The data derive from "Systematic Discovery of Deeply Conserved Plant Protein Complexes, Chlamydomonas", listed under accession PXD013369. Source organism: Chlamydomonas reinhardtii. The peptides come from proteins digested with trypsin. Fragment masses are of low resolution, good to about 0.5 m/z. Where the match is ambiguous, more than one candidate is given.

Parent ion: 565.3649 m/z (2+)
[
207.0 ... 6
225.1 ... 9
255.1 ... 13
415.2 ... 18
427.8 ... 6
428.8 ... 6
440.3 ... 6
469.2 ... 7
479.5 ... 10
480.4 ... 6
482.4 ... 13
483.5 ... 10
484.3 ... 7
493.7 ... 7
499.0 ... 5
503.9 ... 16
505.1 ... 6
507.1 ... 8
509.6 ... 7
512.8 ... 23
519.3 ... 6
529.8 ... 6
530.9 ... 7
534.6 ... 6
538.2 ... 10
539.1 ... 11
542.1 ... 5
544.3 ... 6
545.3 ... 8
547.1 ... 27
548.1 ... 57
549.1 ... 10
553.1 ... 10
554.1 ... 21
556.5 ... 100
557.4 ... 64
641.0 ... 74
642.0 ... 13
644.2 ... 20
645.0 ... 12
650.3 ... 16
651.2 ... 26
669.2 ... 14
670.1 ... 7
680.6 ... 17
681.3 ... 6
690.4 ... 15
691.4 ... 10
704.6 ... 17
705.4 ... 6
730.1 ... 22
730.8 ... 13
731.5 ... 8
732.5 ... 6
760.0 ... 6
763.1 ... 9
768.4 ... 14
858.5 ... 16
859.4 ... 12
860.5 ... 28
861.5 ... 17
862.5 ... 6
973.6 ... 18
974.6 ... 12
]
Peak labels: y4 at 440.3, y6 at 650.3, y8 at 860.5, y9 at 973.6, b6 at 690.4, b8 at 858.5, y2-NH3 at 255.1, precursor-H2O++ at 556.5, y8 isotope at 861.5, y9 isotope at 974.6
Leading candidate: RLPLPLPAPR (99%)
Elemental formula: C53H92N16O11; Precursor error: +1.9 ppm; Matched intensity: 25%; Bond coverage: 5 of 9; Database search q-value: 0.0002; Source protein: Large ribosomal subunit protein uL15/eL18 domain-containing protein (CHLRE_11g476800v5, A0A2K3D8F3); Position in protein: 285-294; Species: Chlamydomonas reinhardtii